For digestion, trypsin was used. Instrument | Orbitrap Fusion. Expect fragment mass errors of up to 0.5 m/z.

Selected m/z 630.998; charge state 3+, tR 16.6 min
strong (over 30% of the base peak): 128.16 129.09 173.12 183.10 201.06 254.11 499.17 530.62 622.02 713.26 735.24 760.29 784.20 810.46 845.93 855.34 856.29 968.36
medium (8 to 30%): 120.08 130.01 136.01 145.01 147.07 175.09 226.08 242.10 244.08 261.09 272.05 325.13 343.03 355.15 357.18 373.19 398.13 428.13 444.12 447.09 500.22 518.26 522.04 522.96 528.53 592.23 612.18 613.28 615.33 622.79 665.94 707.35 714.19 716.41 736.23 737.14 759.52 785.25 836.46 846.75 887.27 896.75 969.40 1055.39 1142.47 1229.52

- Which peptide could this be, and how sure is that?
  VTATSTTSSSIAATLTHNK
Confidence: confident, 99%

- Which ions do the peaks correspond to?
  173.12 → a2
855.34 → y8
201.06 → b2
845.93 → y17²⁺
784.20 → y7
856.29 → y8 iso1
499.17 → y4
254.11 → b3-H2O
713.26 → y6
760.29 → y15²⁺
810.46 → y16²⁺
968.36 → y9
612.18 → y5
716.41 → y14²⁺
665.94 → y13²⁺
261.09 → y2
272.05 → b3
785.25 → y7 iso1
398.13 → y3
969.40 → y9 iso1
244.08 → a3
147.07 → y1
1055.39 → y10
373.19 → b4
1142.47 → y11
528.53 → y10²⁺
896.75 → y18²⁺
615.33 → y12²⁺
1229.52 → y12
355.15 → b4-H2O
357.18 → y6²⁺
428.13 → y8²⁺
714.19 → y6 iso1
707.35 → y14-H2O²⁺
500.22 → y4 iso1

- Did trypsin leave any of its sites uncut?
  None present.

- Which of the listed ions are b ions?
  b2, b3 and b4.

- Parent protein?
  Reduction in Cnn dots 1, isoform E (Rcd1, A0A0B4KF25, Drosophila melanogaster), residues 1112 to 1130 (shared; other genes: 1).

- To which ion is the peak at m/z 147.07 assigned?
  Identity of m/z 147.07: y1 - the last residue (K), charge 1+.